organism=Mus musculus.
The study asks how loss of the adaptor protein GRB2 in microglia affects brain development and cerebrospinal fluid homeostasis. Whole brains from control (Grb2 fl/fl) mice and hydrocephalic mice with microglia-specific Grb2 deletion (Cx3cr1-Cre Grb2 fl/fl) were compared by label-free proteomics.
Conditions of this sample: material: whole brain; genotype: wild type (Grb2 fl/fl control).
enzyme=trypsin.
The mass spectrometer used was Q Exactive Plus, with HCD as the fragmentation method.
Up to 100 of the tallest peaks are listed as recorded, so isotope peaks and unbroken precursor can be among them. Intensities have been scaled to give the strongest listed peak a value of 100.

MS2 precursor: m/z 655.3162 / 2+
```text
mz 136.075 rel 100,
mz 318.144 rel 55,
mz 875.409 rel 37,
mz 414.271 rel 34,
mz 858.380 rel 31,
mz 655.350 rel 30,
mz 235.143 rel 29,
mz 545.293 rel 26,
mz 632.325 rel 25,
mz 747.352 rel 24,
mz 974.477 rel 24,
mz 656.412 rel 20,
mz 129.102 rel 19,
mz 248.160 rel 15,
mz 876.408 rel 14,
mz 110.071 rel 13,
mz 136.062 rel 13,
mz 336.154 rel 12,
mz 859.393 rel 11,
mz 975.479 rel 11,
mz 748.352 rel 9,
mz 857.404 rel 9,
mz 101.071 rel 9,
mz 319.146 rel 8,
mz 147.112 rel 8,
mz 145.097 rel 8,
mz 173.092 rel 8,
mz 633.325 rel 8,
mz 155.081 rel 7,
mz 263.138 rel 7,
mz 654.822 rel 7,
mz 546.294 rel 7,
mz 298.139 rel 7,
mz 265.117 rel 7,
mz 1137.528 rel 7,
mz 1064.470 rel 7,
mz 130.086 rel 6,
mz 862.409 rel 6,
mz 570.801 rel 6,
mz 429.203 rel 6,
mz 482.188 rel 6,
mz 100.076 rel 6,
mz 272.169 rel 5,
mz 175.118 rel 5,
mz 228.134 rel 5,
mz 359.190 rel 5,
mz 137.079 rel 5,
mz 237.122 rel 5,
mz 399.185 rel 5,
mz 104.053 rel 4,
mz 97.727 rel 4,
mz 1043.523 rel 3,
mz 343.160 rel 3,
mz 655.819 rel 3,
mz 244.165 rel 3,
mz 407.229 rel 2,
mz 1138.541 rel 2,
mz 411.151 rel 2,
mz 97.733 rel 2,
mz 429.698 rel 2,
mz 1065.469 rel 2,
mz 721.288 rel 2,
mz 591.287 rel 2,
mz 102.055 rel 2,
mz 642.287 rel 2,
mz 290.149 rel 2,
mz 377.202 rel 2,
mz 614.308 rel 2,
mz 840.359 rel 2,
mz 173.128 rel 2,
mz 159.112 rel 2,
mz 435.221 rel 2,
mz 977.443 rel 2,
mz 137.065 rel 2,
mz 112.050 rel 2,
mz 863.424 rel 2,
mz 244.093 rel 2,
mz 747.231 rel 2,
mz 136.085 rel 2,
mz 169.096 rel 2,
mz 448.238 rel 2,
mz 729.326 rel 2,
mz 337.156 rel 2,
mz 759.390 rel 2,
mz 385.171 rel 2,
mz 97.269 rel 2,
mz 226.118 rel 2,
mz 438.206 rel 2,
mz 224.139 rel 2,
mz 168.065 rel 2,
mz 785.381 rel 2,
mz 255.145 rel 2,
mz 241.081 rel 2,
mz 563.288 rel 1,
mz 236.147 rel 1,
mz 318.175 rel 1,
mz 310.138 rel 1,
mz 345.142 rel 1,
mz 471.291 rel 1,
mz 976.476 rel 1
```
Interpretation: ATYVQDSPAETK, probability 0.99
Formula: C56H88N14O22; Matched intensity: 71%; Bond coverage: 10 of 11; Neutral mass: 1308.618 Da; Residues the ladder does not order: A1-T2
Ions assigned:
y1 +K 147.112
y2 +T 248.160
y3 +E 377.202
y4 +A 448.238
y5 +P 545.293
y6 +S 632.325
y7 +D 747.352
y8 +Q 875.409
y8^2 438.206
y9 +V 974.477
y10 +Y 1137.528
b2 +AT 173.092
b3 +Y 336.154
b4 +V 435.221
b5 +Q 563.288
y1-H2O 129.102
y1-NH3 130.086
y3-H2O 359.190
y6-H2O 614.308
y8-H2O 857.404
y8-NH3 858.380
y8-H2O^2 429.203
y8-NH3^2 429.698
b2-H2O 155.081
b3-H2O 318.144
a2 145.097
a4 407.229
int(PA) 169.096
int(VQ) 228.134
int(YV-CO) 235.143
int(TY-CO) 237.122
int(QD) 244.093
int(YV) 263.138
int(TY) 265.117
int(PAE) 298.139
int(VQD) 343.160
int(SPAE) 385.171
int(PAET) 399.185
imm. Q 101.071
imm. E 102.055
imm. Y 136.075
imm. Y 13C 137.079
int(YV-CO) 13C 236.147
b3-H2O 13C 319.146
b3 13C 337.156
y5 13C 546.294
y6 13C 633.325
y7 13C 748.352
y8 13C 876.408
y9 13C 975.479
y9 13C2 976.476